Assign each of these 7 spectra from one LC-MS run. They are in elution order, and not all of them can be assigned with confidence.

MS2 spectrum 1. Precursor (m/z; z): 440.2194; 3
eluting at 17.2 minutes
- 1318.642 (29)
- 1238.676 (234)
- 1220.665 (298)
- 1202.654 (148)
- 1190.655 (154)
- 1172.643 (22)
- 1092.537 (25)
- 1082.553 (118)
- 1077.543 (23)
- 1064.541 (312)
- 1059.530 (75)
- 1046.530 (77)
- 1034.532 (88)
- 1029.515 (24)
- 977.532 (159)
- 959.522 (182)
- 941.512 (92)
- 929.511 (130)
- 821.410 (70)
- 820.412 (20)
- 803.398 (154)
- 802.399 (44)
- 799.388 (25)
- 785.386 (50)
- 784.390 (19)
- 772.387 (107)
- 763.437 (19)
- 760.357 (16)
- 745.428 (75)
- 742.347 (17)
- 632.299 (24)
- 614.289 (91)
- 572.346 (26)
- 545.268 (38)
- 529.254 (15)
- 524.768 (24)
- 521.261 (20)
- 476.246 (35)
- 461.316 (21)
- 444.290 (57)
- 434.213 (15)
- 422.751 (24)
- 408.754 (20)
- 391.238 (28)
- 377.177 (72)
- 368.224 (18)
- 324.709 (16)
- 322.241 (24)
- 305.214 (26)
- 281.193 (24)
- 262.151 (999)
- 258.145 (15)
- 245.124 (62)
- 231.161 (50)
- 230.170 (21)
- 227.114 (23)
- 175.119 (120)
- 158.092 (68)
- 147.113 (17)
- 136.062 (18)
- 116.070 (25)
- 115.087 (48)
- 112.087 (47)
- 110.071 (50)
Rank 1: [TMTpro]-RQSS[Phospho]VDSR
How sure: 80%
Other candidates: [TMTpro]-RQS[Phospho]SVDSR (prob. 20%)
The site of the modification is ambiguous.
Interpreted peaks, taking the likeliest candidate:
112.087: R-NH3 immonium
158.092: y1-NH3
175.119: y1
231.161: b1++
245.124: y2-NH3
262.151: y2
305.214: intact tag
377.177: y3
422.751: b5-H3PO4++
434.213: p-H2O+++
461.316: b1
476.246: y4
529.254: b6++
545.268: y5-H3PO4
572.346: b2-NH3
632.299: y6-H3PO4
745.428: b4-H3PO4
760.357: y7-H3PO4
959.522: b6-H3PO4
1318.642: p

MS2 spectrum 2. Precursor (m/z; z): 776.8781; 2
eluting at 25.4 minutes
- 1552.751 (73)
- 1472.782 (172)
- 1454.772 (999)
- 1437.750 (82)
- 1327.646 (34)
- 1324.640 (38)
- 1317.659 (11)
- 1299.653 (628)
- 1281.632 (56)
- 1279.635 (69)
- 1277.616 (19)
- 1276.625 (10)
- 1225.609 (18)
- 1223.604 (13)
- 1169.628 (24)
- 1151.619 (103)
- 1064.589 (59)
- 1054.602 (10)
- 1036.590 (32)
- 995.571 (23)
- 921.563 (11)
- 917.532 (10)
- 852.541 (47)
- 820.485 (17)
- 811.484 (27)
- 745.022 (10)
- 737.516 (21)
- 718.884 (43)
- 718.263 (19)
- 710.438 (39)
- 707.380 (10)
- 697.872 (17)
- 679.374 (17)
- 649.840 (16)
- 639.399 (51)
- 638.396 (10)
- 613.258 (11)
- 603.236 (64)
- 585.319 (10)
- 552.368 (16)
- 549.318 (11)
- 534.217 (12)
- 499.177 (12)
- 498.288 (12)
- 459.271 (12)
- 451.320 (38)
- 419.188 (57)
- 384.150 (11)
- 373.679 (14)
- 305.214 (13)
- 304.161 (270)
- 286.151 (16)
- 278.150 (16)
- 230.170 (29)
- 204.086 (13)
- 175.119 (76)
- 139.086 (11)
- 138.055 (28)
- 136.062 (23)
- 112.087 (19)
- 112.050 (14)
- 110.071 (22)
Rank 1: [TMTpro]-K[TMTpro]DS[Phospho]DDER
How sure: 99%
Mods: a TMTpro tag on the N-terminus, a TMTpro tag on K1 and phosphorylation on S3 | Source protein: GTPase activating protein and VPS9 domains 1 (Gapvd1, A0A8I5Y674) | Position in protein: 989-995 | Organism: Rattus norvegicus
Interpreted peaks:
112.087: R-NH3 immonium
175.119: y1
286.151: y2-H2O
304.161: y2
305.214: intact tag
419.188: y3
534.217: y4
603.236: y5-H3PO4
718.263: y6-H3PO4
737.516: b1
852.541: b2
921.563: b3-H3PO4
1036.590: b4-H3PO4
1151.619: b5-H3PO4
1552.751: p

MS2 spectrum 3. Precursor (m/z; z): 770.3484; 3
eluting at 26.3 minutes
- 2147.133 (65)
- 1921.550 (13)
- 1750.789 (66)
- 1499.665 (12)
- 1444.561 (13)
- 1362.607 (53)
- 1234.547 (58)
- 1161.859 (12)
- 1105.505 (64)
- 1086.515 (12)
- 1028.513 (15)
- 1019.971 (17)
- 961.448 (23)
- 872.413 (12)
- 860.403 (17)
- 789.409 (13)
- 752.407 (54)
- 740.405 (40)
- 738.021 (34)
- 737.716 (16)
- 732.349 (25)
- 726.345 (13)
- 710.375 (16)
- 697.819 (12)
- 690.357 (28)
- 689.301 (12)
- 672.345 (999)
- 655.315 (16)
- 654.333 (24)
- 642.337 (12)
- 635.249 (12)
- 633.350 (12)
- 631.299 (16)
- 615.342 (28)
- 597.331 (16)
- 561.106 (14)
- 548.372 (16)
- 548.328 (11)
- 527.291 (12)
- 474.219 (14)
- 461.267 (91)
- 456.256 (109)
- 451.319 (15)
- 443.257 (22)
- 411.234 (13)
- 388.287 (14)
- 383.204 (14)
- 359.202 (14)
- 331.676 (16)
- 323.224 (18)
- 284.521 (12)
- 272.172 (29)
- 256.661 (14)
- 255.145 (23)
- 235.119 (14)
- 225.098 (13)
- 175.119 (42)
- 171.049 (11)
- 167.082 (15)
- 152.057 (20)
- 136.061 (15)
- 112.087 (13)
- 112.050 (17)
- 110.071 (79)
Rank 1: [TMTpro]-SS[Phospho]PGPHQEGSTQTC[Carbamidomethyl]APAGR
How sure: 70%
Other candidates: [TMTpro]-S[Phospho]SPGPHQEGSTQTC[Carbamidomethyl]APAGR (prob. 25%)
The site of the modification is ambiguous.
Source protein: Endoribonuclease ZC3H12A (Zc3h12a, A0JPN4) | Position in protein: 385-403 | Organism: Rattus norvegicus
Interpreted peaks, taking the likeliest candidate:
110.071: H immonium
112.087: R-NH3 immonium
175.119: y1
383.204: y4-NH3
461.267: b2-H3PO4
474.219: b6++
615.342: b4-H3PO4
631.299: y6
732.349: y7
860.403: y8
961.448: y9
1105.505: y11
1234.547: y12
1362.607: y13
1499.665: y14
1750.789: y17

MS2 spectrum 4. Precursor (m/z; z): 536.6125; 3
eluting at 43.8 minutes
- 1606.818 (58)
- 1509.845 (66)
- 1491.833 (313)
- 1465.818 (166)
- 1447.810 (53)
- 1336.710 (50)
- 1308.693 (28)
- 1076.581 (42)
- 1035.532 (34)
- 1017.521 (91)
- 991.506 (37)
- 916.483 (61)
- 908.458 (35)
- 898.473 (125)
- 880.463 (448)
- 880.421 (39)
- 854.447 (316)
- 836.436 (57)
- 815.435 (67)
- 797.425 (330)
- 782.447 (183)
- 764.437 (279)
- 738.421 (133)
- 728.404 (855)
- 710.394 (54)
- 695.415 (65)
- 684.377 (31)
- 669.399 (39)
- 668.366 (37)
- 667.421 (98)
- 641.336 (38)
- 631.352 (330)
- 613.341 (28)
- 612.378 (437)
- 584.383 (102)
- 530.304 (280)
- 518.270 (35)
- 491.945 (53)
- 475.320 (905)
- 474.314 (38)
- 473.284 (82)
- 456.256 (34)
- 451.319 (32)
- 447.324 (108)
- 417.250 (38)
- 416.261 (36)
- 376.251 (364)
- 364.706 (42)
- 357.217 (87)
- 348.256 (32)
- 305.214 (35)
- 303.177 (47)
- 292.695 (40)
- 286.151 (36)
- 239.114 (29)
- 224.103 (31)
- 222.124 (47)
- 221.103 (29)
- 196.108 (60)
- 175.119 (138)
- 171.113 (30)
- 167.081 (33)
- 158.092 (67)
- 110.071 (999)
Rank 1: [TMTpro]-AVHTS[Phospho]PTGGLGAR
How sure: 95%
Mods: a TMTpro tag on the N-terminus and phosphorylation on S5 | Source protein: Phospholipid phosphatase-related protein type 4 (Plppr4, Q7TMB7) | Position in protein: 33-45 | Organism: Rattus norvegicus
Interpreted peaks:
110.071: H immonium
158.092: y1-NH3
171.113: internal GL
175.119: y1
221.103: internal HT-H2O
239.114: internal HT
286.151: y3-NH3
303.177: y3
305.214: intact tag
348.256: a1
357.217: b4++
364.706: y8++
376.251: b1
416.261: y4
447.324: a2
456.256: y5-NH3
473.284: y5
475.320: b2
518.270: y11-H3PO4++
530.304: y6
584.383: a3
612.378: b3
613.341: y7-H2O
631.352: y7
668.366: b12-H3PO4++
695.415: b4-H2O
710.394: y8-H2O
728.404: y8
782.447: b5-H3PO4
797.425: y9-H3PO4
880.421: b5
898.473: y10-H3PO4
1035.532: y11-H3PO4

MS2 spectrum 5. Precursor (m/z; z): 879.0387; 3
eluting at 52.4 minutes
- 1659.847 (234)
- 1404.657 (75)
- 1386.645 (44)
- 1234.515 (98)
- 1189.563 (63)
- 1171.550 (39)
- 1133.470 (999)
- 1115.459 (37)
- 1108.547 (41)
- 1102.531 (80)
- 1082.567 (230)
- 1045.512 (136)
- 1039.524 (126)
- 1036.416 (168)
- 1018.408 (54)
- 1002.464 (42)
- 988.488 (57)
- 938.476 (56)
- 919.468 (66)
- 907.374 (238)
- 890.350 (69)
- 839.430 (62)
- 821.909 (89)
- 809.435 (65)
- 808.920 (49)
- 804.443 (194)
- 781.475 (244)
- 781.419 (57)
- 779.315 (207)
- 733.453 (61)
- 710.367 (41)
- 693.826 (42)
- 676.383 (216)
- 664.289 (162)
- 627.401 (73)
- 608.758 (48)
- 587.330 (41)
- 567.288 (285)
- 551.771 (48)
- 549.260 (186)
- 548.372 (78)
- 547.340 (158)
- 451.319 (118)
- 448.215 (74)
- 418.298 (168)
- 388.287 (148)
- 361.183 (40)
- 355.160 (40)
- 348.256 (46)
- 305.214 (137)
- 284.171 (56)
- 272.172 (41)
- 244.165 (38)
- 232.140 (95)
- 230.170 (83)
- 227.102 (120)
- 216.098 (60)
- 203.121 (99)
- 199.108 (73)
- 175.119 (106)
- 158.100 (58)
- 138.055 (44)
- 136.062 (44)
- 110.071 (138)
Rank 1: [TMTpro]-LEEQDS[Phospho]GGSNTPEQDDTSEGR
How sure: 98%
Mods: a TMTpro tag on the N-terminus and phosphorylation on S6
Interpreted peaks:
175.119: y1
199.108: internal TP
216.098: y4-NH3++
227.102: internal PE
232.140: y2
305.214: intact tag
355.160: internal PEQ
361.183: y3
418.298: b1
448.215: y4
547.340: b2
549.260: y5
608.758: y11-H2O++
664.289: y6
676.383: b3
779.315: y7
804.443: b4
890.350: y8-NH3
907.374: y8
919.468: b5
988.488: b6-H3PO4
1018.408: y9-H2O
1036.416: y9
1045.512: b7-H3PO4
1102.531: b8-H3PO4
1115.459: y10-H2O
1133.470: y10
1189.563: b9-H3PO4
1234.515: y11
1404.657: b11-H3PO4

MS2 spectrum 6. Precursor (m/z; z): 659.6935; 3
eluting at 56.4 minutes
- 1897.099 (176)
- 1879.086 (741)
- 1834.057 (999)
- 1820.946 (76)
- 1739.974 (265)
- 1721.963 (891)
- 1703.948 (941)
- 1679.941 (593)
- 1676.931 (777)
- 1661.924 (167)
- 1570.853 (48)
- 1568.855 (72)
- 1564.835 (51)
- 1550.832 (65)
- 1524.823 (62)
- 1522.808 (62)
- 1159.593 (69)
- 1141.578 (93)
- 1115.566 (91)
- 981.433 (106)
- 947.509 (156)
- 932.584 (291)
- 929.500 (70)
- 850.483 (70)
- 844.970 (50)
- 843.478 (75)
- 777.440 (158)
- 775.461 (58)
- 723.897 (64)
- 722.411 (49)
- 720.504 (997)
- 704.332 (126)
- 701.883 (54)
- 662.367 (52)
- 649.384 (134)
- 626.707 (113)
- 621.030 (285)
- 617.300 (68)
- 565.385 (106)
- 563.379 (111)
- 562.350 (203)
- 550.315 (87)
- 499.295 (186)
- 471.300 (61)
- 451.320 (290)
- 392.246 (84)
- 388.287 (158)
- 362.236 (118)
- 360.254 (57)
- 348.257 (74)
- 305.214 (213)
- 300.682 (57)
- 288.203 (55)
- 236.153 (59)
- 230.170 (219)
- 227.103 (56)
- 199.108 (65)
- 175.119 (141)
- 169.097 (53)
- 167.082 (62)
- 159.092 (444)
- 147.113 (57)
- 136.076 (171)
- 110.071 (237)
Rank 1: [TMTpro]-STGVQTS[Phospho]PDLRK[TMTpro]
How sure: 85%
Other candidates: [TMTpro]-STGVQT[Phospho]SPDLRK[TMTpro] (prob. 10%)
The site of the modification is ambiguous.
Mods: a TMTpro tag on the N-terminus, phosphorylation on S7 and a TMTpro tag on K12 | Source protein: Inhibitory synaptic factor 2A (Insyn2a, A0ABK0LF46) | Position in protein: 102-113 | Organism: Rattus norvegicus
Interpreted peaks, taking the likeliest candidate:
305.214: intact tag
392.246: b1
451.320: y1
550.315: b3
649.384: b4
720.504: y3
777.440: b5
932.584: y5
947.509: b7-H3PO4
1159.593: b9-H3PO4

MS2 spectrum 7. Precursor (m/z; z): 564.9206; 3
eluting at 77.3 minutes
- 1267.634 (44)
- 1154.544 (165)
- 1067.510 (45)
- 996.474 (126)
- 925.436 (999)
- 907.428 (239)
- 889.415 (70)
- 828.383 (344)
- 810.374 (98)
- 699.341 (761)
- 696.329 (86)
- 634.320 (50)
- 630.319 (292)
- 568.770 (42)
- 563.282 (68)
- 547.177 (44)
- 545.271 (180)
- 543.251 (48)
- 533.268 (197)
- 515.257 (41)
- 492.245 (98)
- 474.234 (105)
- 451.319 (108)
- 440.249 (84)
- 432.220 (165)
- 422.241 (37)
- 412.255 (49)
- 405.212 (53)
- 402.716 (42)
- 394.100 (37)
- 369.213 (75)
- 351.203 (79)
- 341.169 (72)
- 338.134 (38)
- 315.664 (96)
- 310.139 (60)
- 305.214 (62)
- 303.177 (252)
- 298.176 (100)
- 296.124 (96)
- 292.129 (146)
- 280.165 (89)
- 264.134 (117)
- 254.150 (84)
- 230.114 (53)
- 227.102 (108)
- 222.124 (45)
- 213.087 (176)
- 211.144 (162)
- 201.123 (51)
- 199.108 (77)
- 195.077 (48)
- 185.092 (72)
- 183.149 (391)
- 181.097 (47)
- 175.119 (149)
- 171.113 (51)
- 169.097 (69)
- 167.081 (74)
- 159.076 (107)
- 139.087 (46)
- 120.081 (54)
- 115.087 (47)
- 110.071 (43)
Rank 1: [Acetyl]-STPLSAAPES[Phospho]PTEGAR
How sure: 99%
Mods: acetylation on the N-terminus and phosphorylation on S10 | Source protein: LBH domain containing 2 (Lbhd2, A0ABK0LLT7) | Position in protein: 60-75 | Organism: Rattus norvegicus
Interpreted peaks:
159.076: internal SA
169.097: internal AP
171.113: internal TP-CO
175.119: y1
181.097: internal TP-H2O
183.149: internal PL-CO
199.108: internal TP
201.123: internal LS
211.144: internal PL
213.087: b2-H2O
227.102: internal PE
230.114: internal SAA
280.165: internal PLS-H2O
298.176: internal PLS
303.177: y3
310.139: b3-H2O
315.664: y6++
369.213: internal PLSA
394.100: internal PES[Phospho]
432.220: y4
440.249: internal PLSAA
515.257: y5-H2O
533.268: y5
630.319: y6
634.320: y13-H3PO4++
699.341: y7-H3PO4
828.383: y8-H3PO4
925.436: y9-H3PO4
996.474: y10-H3PO4
1067.510: y11-H3PO4
1154.544: y12-H3PO4
1267.634: y13-H3PO4

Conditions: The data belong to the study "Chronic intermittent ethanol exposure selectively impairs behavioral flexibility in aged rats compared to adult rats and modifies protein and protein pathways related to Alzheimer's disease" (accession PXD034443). The origin of the sample is Rattus norvegicus. Recorded for this sample: material: hippocampus; time: young adult (8 weeks old at start); extract: phosphopeptide enrichment; tmt mix: ethanol gavage and water gavage rats; fraction: 3. Proteolysis: trypsin. Spectra were acquired on Q Exactive HF.